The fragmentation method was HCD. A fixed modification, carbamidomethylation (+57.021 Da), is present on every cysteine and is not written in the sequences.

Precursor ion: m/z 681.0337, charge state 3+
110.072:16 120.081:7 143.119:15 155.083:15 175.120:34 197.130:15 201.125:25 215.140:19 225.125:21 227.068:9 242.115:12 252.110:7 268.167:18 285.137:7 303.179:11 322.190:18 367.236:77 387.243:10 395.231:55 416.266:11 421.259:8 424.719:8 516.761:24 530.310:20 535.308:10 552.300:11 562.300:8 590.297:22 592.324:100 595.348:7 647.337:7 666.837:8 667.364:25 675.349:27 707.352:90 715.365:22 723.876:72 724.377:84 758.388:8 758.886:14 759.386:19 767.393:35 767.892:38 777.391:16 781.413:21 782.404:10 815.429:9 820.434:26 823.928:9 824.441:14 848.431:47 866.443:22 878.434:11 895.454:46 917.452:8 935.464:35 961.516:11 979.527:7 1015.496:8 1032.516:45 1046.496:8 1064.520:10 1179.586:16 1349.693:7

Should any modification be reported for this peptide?
Yes. Modification(s): cyclisation to pyroglutamate on the N-terminus.

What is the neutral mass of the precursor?
Mass (neutral) 2040.079 Da, computed as (m/z − 1.00728) × 3.

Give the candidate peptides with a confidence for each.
{"(pyro)-QIGLLSPGLFHNNHNLQR": "99%"}

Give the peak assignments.
y1 +R = 175.120; y2 +Q = 303.179; y3 +L = 416.266; y4 +N = 530.310; y5 +H = 667.364; y6 +N = 781.413; y7 +N = 895.454; y8 +H = 1032.516; y8^2 = 516.761; y9 +F = 1179.586; y9^2 = 590.297; y11 +GL = 1349.693; y11^2 = 675.349; y12^2 +P = 723.876; y13^2 +S = 767.393; y14^2 +L = 823.928; b2 +(pyro)-QI = 225.125; b4 +GL = 395.231; b6 +LS = 595.348; y7-NH3 = 878.434; y8-NH3 = 1015.496; y11-NH3^2 = 666.837; y12-NH3^2 = 715.365; y13-H2O^2 = 758.388; y13-NH3^2 = 758.886; y14-NH3^2 = 815.429; a2 = 197.130; a4 = 367.236; int(PG) = 155.083; int(LS) = 201.125; int(SPG) = 242.115; int(HN) = 252.110; int(PGL) = 268.167; int(FH) = 285.137; int(PGLFH) = 552.300; imm. H = 110.072; imm. F = 120.081; y12^2 M+1 = 724.377; y13-NH3^2 M+1 = 759.386; y13^2 M+1 = 767.892

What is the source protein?
Leucine-rich repeat-containing protein 15 (LRRC15, Q8TF66), residues 232 to 249.

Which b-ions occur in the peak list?
b2, b4 and b6.

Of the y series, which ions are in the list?
y1, y2, y3, y4, y5, y6, y7, y8, y9, y11, y12, y13 and y14.